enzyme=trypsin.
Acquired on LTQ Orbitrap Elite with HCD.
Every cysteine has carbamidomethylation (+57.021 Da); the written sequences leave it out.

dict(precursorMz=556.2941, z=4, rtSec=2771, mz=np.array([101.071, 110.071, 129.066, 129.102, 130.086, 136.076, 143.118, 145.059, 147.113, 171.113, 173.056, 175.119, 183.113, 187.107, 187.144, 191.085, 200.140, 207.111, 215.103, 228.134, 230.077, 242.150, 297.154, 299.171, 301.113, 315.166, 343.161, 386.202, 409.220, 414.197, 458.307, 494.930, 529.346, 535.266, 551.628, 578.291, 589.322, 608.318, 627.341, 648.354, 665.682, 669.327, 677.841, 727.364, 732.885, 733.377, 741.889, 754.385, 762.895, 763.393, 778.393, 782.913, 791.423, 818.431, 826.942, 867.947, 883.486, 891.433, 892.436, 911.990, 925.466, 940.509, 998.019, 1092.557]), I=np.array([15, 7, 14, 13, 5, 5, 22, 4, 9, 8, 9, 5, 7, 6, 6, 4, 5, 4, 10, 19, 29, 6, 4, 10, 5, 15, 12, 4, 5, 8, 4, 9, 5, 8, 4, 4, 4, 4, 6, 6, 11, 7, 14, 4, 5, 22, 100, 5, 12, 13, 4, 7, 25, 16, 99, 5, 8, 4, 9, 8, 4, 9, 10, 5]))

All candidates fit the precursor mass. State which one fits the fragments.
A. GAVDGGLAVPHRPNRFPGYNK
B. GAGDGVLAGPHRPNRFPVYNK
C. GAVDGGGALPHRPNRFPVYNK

The answer is A. Matches (b and y ions) = 18 for A, 8 for B and 11 for C.

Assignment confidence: 99%
Assigned peaks:
mz,ion
147.113,y1+
578.291,y5+
1092.557,y9+
741.889,y12++
494.930,y12+++
791.423,y13++
826.942,y14++
551.628,y14+++
883.486,y15++
589.322,y15+++
911.990,y16++
940.509,y17++
627.341,y17+++
998.019,y18++
665.682,y18+++
129.066,b2+
228.134,b3+
343.161,b4+
129.102,y1-H2O+
130.086,y1-NH3+
733.377,y12-NH3++
782.913,y13-NH3++
818.431,y14-NH3++
101.071,a2+
200.140,a3+
315.166,a4+
143.118,int(AV-CO)
145.059,int(DG-CO)
171.113,int(AV)
173.056,int(DG)
187.107,int(VD-CO)
215.103,int(VD)
230.077,int(DGG)
242.150,int(GLA)
299.171,int(GGLA)
110.071,imm. H
136.076,imm. Y